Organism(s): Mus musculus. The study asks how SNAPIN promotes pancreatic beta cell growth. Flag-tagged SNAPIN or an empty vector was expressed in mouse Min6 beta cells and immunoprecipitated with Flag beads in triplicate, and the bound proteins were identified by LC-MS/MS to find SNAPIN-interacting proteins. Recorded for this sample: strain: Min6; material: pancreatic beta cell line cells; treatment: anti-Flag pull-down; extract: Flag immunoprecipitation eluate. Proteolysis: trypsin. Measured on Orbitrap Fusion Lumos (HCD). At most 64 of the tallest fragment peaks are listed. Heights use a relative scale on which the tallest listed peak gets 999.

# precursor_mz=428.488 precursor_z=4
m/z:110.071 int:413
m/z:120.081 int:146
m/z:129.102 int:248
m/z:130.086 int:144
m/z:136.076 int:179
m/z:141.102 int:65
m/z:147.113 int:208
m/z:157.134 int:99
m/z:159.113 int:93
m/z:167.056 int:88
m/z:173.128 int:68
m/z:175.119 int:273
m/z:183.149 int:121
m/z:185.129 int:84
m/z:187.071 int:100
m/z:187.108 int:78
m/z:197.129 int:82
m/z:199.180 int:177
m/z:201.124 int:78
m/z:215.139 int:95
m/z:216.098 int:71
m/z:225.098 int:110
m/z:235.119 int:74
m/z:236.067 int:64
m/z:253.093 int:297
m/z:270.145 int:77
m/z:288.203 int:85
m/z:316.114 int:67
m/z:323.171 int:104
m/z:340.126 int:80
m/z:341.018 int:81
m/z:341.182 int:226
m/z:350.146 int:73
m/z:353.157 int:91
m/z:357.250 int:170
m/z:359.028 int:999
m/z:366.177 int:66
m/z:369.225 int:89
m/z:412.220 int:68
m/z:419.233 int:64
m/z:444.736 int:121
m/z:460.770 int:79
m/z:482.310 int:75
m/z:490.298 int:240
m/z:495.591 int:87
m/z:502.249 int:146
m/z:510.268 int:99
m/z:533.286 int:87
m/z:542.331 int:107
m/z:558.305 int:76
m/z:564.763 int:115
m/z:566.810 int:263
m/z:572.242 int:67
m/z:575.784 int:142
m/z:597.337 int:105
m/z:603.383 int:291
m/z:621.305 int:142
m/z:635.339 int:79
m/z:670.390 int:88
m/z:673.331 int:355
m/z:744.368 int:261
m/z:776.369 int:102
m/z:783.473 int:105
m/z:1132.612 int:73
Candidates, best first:
- ILSQHPN[+0.9840]HLQGQPIK, 95%
Chemical formula: C76H123N23O22; Monoisotopic mass: 1709.9213 Da; Intensity explained: 28%; Cleavages seen: 10 of 14; Organism: Mus musculus; Precursor neutral mass: 1709.923 Da
Ion assignments: y1+ at 147.11, y3+ at 357.25, y5+ at 542.33, y6+ at 670.39, y7+ at 783.47, y8++ at 460.77, y10+ at 1132.61, y10++ at 566.81, y11++ at 635.34, y13+++ at 495.59, y14+++ at 533.29, y1-H2O+ at 129.10, y1-NH3+ at 130.09, a2+ at 199.18, internal HPN[+0.9840] at 350.15, internal SQH at 353.16, internal N[+0.9840]HL at 366.18, Imm-H at 110.07